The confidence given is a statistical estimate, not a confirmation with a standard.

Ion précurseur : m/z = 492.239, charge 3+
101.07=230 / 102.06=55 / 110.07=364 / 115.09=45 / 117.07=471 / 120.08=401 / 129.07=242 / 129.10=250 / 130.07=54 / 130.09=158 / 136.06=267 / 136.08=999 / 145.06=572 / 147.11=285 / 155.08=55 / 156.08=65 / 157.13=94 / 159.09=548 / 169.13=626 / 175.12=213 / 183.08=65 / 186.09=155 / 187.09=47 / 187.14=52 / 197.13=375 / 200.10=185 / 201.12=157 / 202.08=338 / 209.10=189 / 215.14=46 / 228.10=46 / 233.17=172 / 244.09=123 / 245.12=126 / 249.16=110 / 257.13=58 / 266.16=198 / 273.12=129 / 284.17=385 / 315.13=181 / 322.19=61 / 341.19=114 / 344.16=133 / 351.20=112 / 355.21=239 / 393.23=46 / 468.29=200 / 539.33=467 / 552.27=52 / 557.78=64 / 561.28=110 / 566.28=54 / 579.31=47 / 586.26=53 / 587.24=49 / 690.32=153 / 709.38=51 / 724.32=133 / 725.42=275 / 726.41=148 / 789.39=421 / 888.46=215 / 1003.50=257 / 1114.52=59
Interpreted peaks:
immonium Q	101.07
immonium H	110.07
a2	117.07
internal GA	129.07
y1-H2O	129.10
y1-NH3	130.09
immonium Y	136.08
b2	145.06
y1	147.11
immonium W	159.09
internal GGA	186.09
internal AQ	200.10
b3	202.08
internal AH	209.10
internal QD	244.09
a4	245.12
internal GGAA	257.13
y2-H2O	266.16
b4	273.12
y2	284.17
internal AQD	315.13
internal LAH	322.19
b5	344.16
y3	355.21
y4	468.29
y5	539.33
y9-NH3²⁺	557.78
y9²⁺	566.28
b7	587.24
y6	725.42
y7	888.46
y8	1003.50
y9-NH3	1114.52
Assignment: SGGAAQDYWALAHK 99%
Modified residues: none; Elemental formula: C66H95N19O20; Matched intensity: 65%; Cleavages seen: 12 of 13; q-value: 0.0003; Taxon: Mus musculus

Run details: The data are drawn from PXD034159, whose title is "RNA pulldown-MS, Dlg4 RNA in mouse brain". The sample was taken from Mus musculus. Experimental condition: material: brain lysate; extract: RNA pulldown eluate (biotin elution). Proteins were digested with trypsin. Measurements were performed with Q Exactive HF as the instrument.